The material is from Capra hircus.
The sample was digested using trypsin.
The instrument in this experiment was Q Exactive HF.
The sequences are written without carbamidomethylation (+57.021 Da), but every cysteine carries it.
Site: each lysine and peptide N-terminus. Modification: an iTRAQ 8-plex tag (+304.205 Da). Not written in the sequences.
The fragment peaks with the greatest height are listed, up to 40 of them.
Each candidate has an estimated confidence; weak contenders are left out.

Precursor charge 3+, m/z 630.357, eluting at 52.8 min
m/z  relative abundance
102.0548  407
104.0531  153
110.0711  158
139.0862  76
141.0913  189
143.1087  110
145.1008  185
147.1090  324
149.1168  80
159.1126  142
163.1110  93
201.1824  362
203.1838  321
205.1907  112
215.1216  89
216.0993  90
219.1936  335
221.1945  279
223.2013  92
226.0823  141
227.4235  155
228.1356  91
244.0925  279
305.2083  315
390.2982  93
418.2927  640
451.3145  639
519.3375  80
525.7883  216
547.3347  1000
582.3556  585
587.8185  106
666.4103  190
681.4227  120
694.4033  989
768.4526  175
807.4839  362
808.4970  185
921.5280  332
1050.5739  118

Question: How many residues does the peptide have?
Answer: 11 residues.

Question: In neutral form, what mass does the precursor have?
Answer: Applying (m/z − 1.00728) × 3 yields 1888.049 Da.

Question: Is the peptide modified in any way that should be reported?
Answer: None to report.

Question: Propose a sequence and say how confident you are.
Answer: {"IEFLNEASVMK": "almost certain, 99%"}

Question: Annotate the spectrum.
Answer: 451.31: y1, 582.36: y2, 681.42: y3, 768.45: y4, 418.29: b1, 547.33: b2, 694.40: b3, 807.48: b4, 921.53: b5, 1050.57: b6, 390.30: a1, 519.34: a2, 666.41: a3, 226.08: internal NE-H2O, 244.09: internal NE, 102.05: Imm-E, 104.05: Imm-M, 305.21: tag ion